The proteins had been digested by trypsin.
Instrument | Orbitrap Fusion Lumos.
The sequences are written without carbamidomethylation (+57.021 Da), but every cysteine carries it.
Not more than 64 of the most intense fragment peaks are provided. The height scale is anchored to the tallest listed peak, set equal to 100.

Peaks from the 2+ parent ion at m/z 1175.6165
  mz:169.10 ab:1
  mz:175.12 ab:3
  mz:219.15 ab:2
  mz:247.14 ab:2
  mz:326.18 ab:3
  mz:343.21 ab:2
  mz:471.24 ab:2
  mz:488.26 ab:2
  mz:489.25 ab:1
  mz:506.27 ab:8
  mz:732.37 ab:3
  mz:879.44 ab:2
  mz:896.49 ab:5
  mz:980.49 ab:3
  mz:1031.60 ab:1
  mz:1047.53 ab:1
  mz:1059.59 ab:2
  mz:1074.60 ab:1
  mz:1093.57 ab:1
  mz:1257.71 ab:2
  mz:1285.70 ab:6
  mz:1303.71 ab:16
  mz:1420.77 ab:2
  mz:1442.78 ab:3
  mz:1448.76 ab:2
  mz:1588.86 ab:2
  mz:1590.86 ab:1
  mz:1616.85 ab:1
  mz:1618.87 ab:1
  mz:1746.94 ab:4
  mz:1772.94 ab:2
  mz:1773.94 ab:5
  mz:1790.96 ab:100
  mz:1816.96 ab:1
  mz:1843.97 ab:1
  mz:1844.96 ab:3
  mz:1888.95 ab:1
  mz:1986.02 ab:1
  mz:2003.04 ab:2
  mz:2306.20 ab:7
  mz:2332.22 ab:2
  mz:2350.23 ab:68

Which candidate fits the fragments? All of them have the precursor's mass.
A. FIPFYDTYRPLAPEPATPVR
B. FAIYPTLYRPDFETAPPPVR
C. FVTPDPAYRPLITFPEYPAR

Select C (FVTPDPAYRPLITFPEYPAR).

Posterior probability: 99%
Ion assignments: y15 at 1790.96, prec at 2350.23, y11 at 1303.71, y4 at 506.27, y11-H2O at 1285.70, y15-NH3 at 1773.94, y3-NH3 at 326.18, y8 at 980.49, b16 at 1844.96, y6 at 732.37, y12-NH3 at 1442.78, y1 at 175.12, y4-H2O at 488.26, y15-H2O at 1772.94, b2 at 247.14, a2 at 219.15, y3 at 343.21, y17 at 2003.04, y7 at 879.44, b14 at 1618.87, y17-NH3 at 1986.02, y4-NH3 at 489.25, a16 at 1816.96, internal PA at 169.10, y9 at 1093.57, b9 at 1047.53, y16-NH3 at 1888.95, a14 at 1590.86